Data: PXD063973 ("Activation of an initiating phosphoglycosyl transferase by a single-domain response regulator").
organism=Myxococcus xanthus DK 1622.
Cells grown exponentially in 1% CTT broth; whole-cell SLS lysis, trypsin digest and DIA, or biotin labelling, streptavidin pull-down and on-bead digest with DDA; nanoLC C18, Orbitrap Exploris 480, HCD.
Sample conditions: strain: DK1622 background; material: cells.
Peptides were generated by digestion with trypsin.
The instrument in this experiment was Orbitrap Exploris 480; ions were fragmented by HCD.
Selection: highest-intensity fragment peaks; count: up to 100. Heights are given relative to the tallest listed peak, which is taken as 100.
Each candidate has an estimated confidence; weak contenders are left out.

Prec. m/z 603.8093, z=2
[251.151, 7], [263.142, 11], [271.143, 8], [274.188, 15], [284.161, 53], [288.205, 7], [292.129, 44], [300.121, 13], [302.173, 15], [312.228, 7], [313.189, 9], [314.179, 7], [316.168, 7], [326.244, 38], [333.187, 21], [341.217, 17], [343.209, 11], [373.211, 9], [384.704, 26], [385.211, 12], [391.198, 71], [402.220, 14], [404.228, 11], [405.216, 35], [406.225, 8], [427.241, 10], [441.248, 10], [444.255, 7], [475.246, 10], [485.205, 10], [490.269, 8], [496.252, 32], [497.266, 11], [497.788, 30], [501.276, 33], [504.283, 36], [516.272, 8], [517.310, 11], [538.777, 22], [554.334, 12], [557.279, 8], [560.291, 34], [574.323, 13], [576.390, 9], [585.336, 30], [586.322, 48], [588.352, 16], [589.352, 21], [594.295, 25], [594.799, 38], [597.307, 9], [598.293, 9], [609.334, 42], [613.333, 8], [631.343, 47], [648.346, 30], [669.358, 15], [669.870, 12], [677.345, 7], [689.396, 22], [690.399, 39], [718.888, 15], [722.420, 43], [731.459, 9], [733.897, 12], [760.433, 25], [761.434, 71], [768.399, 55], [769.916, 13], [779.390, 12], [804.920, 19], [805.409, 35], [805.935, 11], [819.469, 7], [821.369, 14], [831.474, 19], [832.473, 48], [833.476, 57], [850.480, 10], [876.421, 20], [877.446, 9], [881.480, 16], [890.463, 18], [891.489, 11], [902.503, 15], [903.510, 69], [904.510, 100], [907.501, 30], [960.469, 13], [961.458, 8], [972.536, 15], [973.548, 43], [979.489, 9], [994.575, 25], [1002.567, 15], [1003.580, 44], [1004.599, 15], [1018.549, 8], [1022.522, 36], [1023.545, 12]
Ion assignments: {"y3": 333.187, "y4": 496.252, "y5": 609.334, "y6": 722.420, "y7": 850.480, "y8": 907.501, "y9": 1022.522, "y10²⁺": 560.291, "b3": 300.121, "b5": 485.205, "b6": 598.293, "b9": 961.458, "y7-H2O": 832.473, "y8-NH3": 890.463, "prec-H2O²⁺": 594.799}
Sequence: SPDGQLLYSAR, probability 0.99
Modified residues: none; Chemical formula: C52H83N15O18; Explained intensity: 18%; Protein match: S-adenosyl-L-methionine: L-methionine S-methyltransferase (MXAN_1123, Q1DD90); Location: 901-911; Species: Myxococcus xanthus; Precursor neutral mass: 1205.604 Da
Probably mixed in: TTVAAATALAASR (2+), giving b3 302.173, b4 373.211, y4 404.228, y5 517.310, y7 689.396, y8 760.433, y9 831.474, y10 902.503